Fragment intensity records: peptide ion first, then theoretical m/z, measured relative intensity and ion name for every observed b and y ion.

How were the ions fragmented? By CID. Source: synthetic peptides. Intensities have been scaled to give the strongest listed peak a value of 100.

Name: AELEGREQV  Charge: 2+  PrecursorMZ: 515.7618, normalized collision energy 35
201.087	26	b2
246.145	2	y2
314.171	14	b3
328.672	2	b6^2
359.180	1	y6^2
375.187	3	y3
393.193	3	b7^2
415.722	100	y7^2
443.214	32	b4
457.222	70	b8^2
480.243	7	y8^2
500.235	2	b5
531.289	3	y4
588.310	44	y5
656.336	9	b6
717.353	39	y6
785.379	9	b7
830.437	35	y7
913.437	9	b8

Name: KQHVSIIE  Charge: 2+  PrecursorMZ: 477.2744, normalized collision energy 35
148.060	6	y1
257.161	2	b2
261.145	20	y2
347.206	9	b6^2
374.229	1	y3
394.220	4	b3
403.748	100	b7^2
413.227	3	y7^2
461.261	7	y4
493.288	11	b4
560.329	3	y5
580.320	5	b5
693.404	30	b6
697.388	4	y6
806.488	18	b7
825.446	2	y7

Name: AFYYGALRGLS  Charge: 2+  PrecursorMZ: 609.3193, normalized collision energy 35
219.134	3	y2
276.155	2	y3
382.176	7	b3
432.257	9	y4
471.745	2	b8^2
500.267	24	y9^2
545.239	15	b4
556.798	100	b10^2
573.801	3	y10^2
602.261	2	b5
616.378	4	y6
673.298	23	b6
786.382	7	b7
836.462	15	y8
942.483	19	b8
999.505	19	b9
1112.589	3	b10

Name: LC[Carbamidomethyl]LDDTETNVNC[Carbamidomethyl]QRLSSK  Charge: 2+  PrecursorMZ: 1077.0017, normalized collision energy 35
321.177	3	y3
387.206	3	b3
434.261	7	y4
502.233	4	b4
546.285	1	y9^2
590.362	15	y5
603.306	4	y10^2
617.260	18	b5
653.830	10	y11^2
718.421	16	y6
768.875	63	y13^2
826.389	92	y14^2
847.350	7	b7
860.375	8	b14^2
878.451	31	y7
883.902	15	y15^2
916.917	9	b15^2
940.444	38	y16^2
948.398	10	b8
960.433	4	b16^2
992.494	100	y8
1003.949	9	b17^2
1020.460	23	y17^2
1062.441	11	b9
1091.563	31	y9
1161.509	19	b10
1205.606	49	y10
1275.552	5	b11
1306.653	78	y11
1435.696	30	y12
1536.744	73	y13
1563.641	2	b13
1651.770	16	y14
1719.743	14	b14
1766.797	13	y15
1832.827	16	b15
1879.881	8	y16
1919.859	7	b16